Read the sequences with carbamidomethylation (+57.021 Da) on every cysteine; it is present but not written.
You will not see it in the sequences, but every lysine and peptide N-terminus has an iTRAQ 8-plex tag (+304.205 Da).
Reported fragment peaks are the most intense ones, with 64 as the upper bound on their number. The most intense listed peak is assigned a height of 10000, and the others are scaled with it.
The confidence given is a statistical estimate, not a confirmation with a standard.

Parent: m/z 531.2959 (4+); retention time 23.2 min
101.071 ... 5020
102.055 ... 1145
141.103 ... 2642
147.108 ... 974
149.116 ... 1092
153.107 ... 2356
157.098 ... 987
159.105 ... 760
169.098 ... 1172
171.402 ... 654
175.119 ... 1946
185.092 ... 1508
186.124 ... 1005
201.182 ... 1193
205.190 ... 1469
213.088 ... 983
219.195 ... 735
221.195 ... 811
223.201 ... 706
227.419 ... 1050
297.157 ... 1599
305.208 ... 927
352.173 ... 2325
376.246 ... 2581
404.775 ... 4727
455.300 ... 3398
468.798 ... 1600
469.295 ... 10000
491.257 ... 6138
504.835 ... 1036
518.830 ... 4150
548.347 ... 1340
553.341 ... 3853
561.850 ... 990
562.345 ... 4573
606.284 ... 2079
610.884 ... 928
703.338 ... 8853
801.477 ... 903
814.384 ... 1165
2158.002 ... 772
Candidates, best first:
  AKEVSPAQPDSQTR (secure, 99%)
Molecular formula: C76[13C]14H152N26[15N]2O30
Monoisotopic mass: 2121.1640 Da
Precursor mass error: -4.5 ppm
Intensity explained: 74%
Species: Capra hircus
Neutral mass: 2121.154 Da
Peaks accounted for: 175.12 [y1], 491.26 [y4], 606.28 [y5], 703.34 [y6], 352.17 [y6++], 376.25 [b1], 404.78 [b2++], 469.30 [b3++], 518.83 [b4++], 562.35 [b5++], 610.88 [b6++], 814.38 [y7-NH3], 553.34 [b5-H2O++], 141.10 [int. PA-CO], 157.10 [int. SP-CO], 169.10 [int. PA], 185.09 [int. SP], 213.09 [int. PD], 297.16 [int. PAQ], 101.07 [Imm-Q], 102.06 [Imm-E]

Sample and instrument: Species of origin: Capra hircus. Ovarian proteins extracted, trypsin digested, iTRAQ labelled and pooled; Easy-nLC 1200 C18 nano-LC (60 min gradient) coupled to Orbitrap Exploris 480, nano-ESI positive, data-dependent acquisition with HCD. Sample conditions: strain: Anhui white goat; material: ovary; itraq mix: prepubertal and pubertal ovaries. Digestion of the proteins employed trypsin.